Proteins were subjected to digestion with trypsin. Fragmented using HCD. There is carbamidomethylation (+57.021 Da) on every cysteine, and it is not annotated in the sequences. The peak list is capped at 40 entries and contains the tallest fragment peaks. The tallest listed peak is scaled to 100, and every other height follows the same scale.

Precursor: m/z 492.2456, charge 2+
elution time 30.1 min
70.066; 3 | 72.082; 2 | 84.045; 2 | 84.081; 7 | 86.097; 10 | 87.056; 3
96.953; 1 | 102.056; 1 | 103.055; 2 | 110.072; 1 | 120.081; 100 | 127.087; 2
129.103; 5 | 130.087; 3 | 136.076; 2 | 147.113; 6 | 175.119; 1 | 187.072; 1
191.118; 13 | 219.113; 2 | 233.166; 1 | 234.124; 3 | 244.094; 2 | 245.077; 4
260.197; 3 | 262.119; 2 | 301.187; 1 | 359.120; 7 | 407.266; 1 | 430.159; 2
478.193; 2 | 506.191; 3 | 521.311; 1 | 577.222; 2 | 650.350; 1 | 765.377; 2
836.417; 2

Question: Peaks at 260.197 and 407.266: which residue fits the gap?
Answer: The observed gap, 147.069, agrees with the residue mass of phenylalanine (F), 147.068.

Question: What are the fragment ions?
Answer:
147.11,y1
260.20,y2
407.27,y3
521.31,y4
650.35,y5
765.38,y6
836.42,y7
219.11,b2
577.22,b5
129.10,y1-H2O
130.09,y1-NH3
191.12,a2
187.07,internal AD
234.12,internal NF-CO
244.09,internal EN
245.08,internal DE
262.12,internal NF
359.12,internal DEN
430.16,internal ADEN
506.19,internal DENF
84.05,imm. E-H2O
84.08,imm. K-NH3
86.10,imm. L/I
87.06,imm. N
102.06,imm. E
120.08,imm. F

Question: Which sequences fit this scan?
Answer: FADENFIK (confidence 99%)

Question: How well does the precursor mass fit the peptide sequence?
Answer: Calculated m/z: 492.2453; error: +0.7 ppm.

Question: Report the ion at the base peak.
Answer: The peak at m/z 120.081 is assigned to imm. F, which represents the immonium ion of phenylalanine.

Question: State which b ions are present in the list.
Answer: b2 and b5.

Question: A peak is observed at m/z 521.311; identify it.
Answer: The ion observed at m/z 521.311 is y4. It represents the last 4 residues (NFIK), charge 1+.